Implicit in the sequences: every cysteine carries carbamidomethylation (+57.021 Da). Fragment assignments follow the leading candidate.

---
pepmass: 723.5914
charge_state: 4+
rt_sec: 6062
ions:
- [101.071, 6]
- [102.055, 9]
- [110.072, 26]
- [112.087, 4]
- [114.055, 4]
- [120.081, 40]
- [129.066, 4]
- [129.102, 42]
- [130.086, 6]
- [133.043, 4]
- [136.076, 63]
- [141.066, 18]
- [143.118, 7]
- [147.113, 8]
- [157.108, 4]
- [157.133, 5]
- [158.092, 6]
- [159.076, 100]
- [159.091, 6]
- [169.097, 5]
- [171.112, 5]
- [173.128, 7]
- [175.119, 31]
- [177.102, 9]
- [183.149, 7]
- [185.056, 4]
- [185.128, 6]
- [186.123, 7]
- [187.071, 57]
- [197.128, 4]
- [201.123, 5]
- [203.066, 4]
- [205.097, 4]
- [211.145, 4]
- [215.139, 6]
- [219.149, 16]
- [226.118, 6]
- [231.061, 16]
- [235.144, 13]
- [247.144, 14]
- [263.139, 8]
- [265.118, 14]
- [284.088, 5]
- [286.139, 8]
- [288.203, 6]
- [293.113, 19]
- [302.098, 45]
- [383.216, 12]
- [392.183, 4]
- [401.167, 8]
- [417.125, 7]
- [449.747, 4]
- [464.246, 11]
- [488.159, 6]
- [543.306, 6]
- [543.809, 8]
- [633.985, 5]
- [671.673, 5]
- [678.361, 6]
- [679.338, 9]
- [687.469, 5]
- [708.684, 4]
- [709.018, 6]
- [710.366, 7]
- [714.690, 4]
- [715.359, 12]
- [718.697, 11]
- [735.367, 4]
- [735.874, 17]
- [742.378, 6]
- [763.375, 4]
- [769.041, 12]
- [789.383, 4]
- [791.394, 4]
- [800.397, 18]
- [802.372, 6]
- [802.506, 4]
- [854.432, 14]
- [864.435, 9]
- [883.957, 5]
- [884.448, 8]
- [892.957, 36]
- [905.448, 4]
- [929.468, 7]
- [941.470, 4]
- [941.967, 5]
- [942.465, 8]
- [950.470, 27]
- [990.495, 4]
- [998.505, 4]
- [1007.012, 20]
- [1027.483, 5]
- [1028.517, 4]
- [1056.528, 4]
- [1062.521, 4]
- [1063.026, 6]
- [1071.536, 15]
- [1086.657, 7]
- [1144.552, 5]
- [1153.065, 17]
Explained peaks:
y1 175.119
y3 383.216
y11++ 679.338
y12++ 735.874
y13++ 800.397
y15++ 892.957
y16++ 950.470
y16+++ 633.985
y17++ 1007.012
y17+++ 671.673
y18++ 1071.536
y18+++ 714.690
y19++ 1153.065
y19+++ 769.041
b2 187.071
b3 302.098
b4 417.125
b5 488.159
y1-H2O 157.108
y1-NH3 158.092
y13-H2O++ 791.394
y15-H2O++ 883.957
y15-NH3++ 884.448
y16-H2O++ 941.470
y16-NH3++ 941.967
y17-NH3++ 998.505
y18-H2O++ 1062.521
y18-NH3++ 1063.026
y19-NH3++ 1144.552
b3-H2O 284.088
a2 159.076
int AV-CO 143.118
int AV 171.112
int VT-CO 173.128
int GK 186.123
int TI-H2O 197.128
int VT 201.123
int DD-CO 203.066
int TI 215.139
int DD 231.061
int VY-CO 235.144
int VY 263.139
int YE-CO 265.118
int DAV 286.139
int YE 293.113
int VYE 392.183
int DDAV 401.167
imm(E) 102.055
imm(H) 110.072
imm(R-NH3) 112.087
imm(C(cam)) 133.043
imm(Y) 136.076
y16-NH3++ M+1 942.465
Top hit: DADDAVYELDGKELCSERVTIEHAR
Certainty: 0.99
Modifications: only the fixed ones
Formula: C120H191N35O46S
Calculated monoisotopic mass: 2890.3403 Da
Source protein: Serine/arginine-rich splicing factor 5 (SRSF5, Q13243)
Position in protein: 49-73
Precursor neutral mass: 2890.336 Da
Residues whose order the peaks leave open: D1-A2, G11-K12, C15-E22, H23-A24

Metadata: The sample comes from Homo sapiens. Sample details: material: peripheral blood mononuclear cells; treatment: inflammatory stimulation; extract: nuclear proteins; method: Q Exactive LC-MS/MS. Proteolytic enzyme: trypsin. The fragmentation method was HCD.